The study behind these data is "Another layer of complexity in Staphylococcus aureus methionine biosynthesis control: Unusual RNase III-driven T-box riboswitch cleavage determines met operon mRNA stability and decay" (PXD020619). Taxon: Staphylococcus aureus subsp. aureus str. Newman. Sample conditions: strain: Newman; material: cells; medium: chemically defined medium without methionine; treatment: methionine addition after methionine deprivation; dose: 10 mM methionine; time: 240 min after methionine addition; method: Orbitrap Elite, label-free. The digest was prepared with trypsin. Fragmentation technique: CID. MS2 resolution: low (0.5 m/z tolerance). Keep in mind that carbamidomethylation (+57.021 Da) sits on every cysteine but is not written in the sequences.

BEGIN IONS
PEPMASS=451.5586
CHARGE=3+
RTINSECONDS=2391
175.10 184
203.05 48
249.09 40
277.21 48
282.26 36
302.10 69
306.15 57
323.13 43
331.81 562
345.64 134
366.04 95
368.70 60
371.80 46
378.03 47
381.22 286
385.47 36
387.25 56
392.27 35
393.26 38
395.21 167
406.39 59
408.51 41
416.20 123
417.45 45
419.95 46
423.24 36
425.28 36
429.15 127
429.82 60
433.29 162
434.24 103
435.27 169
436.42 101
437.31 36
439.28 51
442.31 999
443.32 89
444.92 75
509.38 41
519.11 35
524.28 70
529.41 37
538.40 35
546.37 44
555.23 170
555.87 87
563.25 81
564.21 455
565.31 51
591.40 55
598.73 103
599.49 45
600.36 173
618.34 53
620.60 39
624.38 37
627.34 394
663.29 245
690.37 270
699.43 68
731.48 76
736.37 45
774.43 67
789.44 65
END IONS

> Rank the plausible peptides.
VGDRYVVEEMR [99%]

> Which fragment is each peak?
y1	175.10
y2	306.15
y5++	331.81
b6++	345.64
b7++	395.21
y3	435.27
b9++	524.28
y4	564.21
y4 isotope	565.31
b5	591.40
y9++	598.73
y10++	627.34
y5	663.29
b6	690.37
b7	789.44

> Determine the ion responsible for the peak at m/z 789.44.
The signal at m/z 789.44 is annotated b7: the first 7 residues (VGDRYVV), charge 1+.

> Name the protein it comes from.
Phosphoglucosamine mutase (glmM, A6QJ02), residues 308 to 318.